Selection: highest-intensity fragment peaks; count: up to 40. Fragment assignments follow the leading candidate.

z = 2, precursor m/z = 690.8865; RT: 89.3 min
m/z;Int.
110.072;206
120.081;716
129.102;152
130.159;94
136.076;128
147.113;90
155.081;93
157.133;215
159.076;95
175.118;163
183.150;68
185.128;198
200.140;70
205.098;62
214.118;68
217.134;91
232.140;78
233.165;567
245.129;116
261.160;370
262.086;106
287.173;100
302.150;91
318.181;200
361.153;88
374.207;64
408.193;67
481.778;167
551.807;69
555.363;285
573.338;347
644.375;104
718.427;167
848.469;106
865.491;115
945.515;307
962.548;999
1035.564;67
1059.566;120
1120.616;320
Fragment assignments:
- 175.118: y1 +R
- 232.140: y2 +G
- 555.363: y5 +PLI
- 718.427: y6 +Y
- 865.491: y7 +F
- 962.548: y8 +P
- 481.778: y8 2+
- 1120.616: y10 +GT
- 261.160: b2 +LF
- 318.181: b3 +G
- 848.469: y7-NH3
- 945.515: y8-NH3
- 551.807: y10-H2O 2+
- 233.165: a2
- 159.076: int(GT)
- 205.098: int(FG)
- 217.134: int(PF-CO)
- 245.129: int(PF)
- 374.207: int(YPL)
- 408.193: int(PFY)
- 120.081: F immonium
- 136.076: Y immonium
Best hit: LFGTPFYPLIGR, very strong, 99%
Modified residues: none
Molecular formula: C69H101N15O15
Precursor mass error: -1.2 ppm
Matched intensity: 70%
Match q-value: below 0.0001
Protein match: Terminal uridylyltransferase 4 (TUT4, Q5TAX3)
Residues: 1261-1272
Observed mass: 1379.758 Da
Stretches of unproven order: L1-F2, P8-I10

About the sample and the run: The sample material stems from Homo sapiens. Digestion: trypsin. Fragment spectra were generated by HCD and measured on Q Exactive HF-X.